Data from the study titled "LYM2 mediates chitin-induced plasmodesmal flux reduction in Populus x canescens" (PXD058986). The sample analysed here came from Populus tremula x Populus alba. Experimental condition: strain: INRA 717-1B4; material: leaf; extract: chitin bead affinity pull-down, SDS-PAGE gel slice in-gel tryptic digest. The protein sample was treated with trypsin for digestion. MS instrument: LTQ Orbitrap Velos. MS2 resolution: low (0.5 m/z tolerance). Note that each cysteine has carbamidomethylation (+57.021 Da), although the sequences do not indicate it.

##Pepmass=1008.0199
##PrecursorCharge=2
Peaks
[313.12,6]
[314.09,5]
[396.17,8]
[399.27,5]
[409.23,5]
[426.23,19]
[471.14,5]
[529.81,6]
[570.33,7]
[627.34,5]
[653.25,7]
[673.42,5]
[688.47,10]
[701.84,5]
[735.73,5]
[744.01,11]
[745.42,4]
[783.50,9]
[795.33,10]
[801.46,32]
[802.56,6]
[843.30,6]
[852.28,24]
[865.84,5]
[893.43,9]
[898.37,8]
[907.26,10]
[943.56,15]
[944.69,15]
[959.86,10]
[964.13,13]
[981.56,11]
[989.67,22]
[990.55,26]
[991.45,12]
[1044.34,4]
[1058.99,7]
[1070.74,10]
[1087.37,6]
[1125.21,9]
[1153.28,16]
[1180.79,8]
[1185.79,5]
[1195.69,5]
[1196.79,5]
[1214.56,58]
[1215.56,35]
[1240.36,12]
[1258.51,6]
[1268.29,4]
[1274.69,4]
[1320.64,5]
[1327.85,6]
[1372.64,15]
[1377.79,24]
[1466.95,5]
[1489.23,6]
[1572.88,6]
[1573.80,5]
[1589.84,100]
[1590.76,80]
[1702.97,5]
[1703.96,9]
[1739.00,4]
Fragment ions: {"313.12": "b(3)", "409.23": "b(4)-NH3", "426.23": "b(4)", "688.47": "y(6)", "783.50": "b(7)-H2O", "795.33": "y(14)++", "801.46": "b(7)", "802.56": "b(7) isotope", "852.28": "y(15)++", "898.37": "b(8)", "907.26": "y(16)-H2O++", "1214.56": "y(11)", "1215.56": "y(11) isotope", "1327.85": "b(12)", "1377.79": "y(12)", "1572.88": "y(14)-NH3", "1573.80": "y(14)-NH3 isotope", "1589.84": "y(14)", "1590.76": "y(14) isotope", "1702.97": "y(15)", "1739.00": "b(16)-NH3"}
Rank 1: ALQLPDYPDANELESVLK (confidence 0.90)
PTMs: none
Formula: C90H143N21O31
Calculated monoisotopic mass: 2014.0259 Da
Error: -0.3 ppm
Backbone bonds with an ion: 6 of 17
Order taken from the database: A1-Q3, P5-D6, D9-E12, L13-K18